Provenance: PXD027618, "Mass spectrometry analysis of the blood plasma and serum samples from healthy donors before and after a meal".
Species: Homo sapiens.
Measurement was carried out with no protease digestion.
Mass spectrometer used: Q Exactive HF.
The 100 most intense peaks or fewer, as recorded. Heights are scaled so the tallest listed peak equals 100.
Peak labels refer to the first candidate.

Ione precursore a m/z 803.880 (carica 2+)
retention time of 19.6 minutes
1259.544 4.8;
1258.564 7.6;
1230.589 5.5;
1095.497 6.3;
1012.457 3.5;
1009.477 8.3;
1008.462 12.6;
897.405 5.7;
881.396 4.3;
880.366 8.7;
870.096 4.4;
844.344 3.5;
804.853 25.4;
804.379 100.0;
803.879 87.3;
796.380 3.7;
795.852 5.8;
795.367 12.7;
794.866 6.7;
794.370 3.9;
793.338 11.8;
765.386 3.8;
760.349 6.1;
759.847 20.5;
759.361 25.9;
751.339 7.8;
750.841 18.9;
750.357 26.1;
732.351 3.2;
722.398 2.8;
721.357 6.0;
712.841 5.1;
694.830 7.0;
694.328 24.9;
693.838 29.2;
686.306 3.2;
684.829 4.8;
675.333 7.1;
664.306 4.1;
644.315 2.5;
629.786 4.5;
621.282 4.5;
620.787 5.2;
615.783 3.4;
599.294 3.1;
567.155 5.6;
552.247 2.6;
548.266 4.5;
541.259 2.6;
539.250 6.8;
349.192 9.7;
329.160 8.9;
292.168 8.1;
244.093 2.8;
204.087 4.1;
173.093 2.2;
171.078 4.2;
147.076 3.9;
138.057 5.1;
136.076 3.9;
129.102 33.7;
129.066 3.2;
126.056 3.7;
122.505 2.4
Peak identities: 349.192 (y3 +KMA); 599.294 (y5 +SY); 329.160 (b3 +RGD); 664.306 (b6 +STF); 793.338 (b7 +E); 880.366 (b8 +S); 1008.462 (b9 +K); 1095.497 (b10 +S); 548.266 (b10++); 1258.564 (b11 +Y); 629.786 (b11++); 693.838 (b12++ +K); 759.361 (b13++ +M); 539.250 (b10-H2O++); 620.787 (b11-H2O++); 684.829 (b12-H2O++); 750.357 (b13-H2O++); 750.841 (b13-NH3++); 1230.589 (a11); 794.866 (precursor-H2O++); 795.367 (precursor-NH3++); 803.879 (precursor++); 292.168 (YK internal); 136.076 (imm Y); 621.282 (b11-H2O++ iso1); 751.339 (b13-NH3++ iso1); 804.379 (precursor++ iso1); 1009.477 (b9 iso1)
Candidates:
1. RGDSTFESKSYKMA: 99%
Chemical formula: C68H107N19O24S; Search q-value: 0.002; From protein: Fibrinogen alpha chain (FGA, P02671); Protein positions: 591-604; Observed mass: 1605.745 Da